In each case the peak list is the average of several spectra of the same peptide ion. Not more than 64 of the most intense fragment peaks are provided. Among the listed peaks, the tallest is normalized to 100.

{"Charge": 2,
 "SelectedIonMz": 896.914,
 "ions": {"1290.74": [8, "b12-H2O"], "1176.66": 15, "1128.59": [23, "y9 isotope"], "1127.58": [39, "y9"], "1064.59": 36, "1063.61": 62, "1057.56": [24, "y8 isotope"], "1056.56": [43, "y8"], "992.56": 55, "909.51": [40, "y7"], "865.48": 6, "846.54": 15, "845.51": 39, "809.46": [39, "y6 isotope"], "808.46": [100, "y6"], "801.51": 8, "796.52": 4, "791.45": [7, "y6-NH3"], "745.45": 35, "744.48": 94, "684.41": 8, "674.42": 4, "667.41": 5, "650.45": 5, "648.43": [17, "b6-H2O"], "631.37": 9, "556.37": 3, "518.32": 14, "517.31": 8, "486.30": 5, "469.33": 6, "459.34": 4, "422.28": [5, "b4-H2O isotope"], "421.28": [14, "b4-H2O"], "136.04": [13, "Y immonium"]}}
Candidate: SYSTNLAFTPPEYM(+15.99)R [0.90]
Modifications: oxidation on M14 | Share of listed intensity explained: 46% | Residues the ladder does not order: S1-L6, P10-R15

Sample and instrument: Sample species: Zea mays. Fragmentation used: HCD. Fragment tolerance: 0.5 m/z.